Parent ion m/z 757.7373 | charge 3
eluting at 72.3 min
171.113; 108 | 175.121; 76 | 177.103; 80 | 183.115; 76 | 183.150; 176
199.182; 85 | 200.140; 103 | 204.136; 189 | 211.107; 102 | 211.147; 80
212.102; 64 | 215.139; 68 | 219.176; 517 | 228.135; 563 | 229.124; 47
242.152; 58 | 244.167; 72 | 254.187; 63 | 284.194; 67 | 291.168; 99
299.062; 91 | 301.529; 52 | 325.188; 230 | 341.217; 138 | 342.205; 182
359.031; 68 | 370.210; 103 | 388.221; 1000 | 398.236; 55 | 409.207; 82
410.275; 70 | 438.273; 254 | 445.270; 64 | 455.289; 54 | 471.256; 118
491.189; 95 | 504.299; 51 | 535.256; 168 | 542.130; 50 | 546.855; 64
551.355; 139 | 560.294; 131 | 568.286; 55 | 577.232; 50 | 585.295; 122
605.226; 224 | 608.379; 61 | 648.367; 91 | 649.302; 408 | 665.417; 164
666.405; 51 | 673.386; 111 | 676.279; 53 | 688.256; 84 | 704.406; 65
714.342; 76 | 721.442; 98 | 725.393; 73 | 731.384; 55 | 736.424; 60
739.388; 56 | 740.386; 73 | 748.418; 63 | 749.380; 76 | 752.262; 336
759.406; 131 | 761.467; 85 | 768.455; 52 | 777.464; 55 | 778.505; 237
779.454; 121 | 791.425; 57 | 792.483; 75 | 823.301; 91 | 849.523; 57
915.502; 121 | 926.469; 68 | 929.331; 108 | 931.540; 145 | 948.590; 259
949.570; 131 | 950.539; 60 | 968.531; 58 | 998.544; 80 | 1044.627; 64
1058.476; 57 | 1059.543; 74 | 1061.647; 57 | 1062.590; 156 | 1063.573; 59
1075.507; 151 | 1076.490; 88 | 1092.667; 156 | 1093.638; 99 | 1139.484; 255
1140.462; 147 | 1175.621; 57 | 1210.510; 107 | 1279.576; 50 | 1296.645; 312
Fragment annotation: y2 at 204.136, y3 at 291.168, y4 at 388.221, y5 at 535.256, y6 at 649.302, y8 at 929.331, y10 at 1139.484, y11 at 1210.510, b2 at 228.135, b3 at 341.217, b4 at 438.273, b5 at 551.355, b9 at 948.590, y4-H2O at 370.210, y5-CH4SO at 471.256, y7-CH4SO at 714.342, b2-NH3 at 211.107, b6-NH3 at 648.367, b7-NH3 at 761.467, a2 at 200.140, a4 at 410.275, int GLA at 242.152, int NLP at 325.188, int PLC[Trioxidation]EN at 605.226, int PINIIG at 608.379, int PLC[Trioxidation]ENM[Oxidation] at 752.262
Proposed peptides: {"LNLPINIIGLAPLC[Trioxidation]ENM[Oxidation]PSGK": "fairly high"}
Modified residues: trioxidation on C14 and oxidation on M17 | Chemical formula: C98H167N25O32S2 | Precursor mass error: +11.0 ppm | Intensity explained: 43% | Bond coverage: 13 of 20 | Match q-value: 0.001 | Protein match: Cytosol aminopeptidase (LAP3, P28838) | Protein positions: 322-342 | Measured neutral mass: 2270.190 Da | Stretches of unproven order: L1-N2, N6-G9, P12-L13, C14-E15, G20-K21

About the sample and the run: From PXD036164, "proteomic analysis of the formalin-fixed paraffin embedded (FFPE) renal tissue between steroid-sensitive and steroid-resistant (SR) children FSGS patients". The sample was obtained from Homo sapiens. Sample conditions: material: kidney biopsy, formalin-fixed paraffin-embedded; clinical group: focal segmental glomerulosclerosis (children). The proteins were cleaved with trypsin. Data were collected with HCD fragmentation on Q Exactive HF.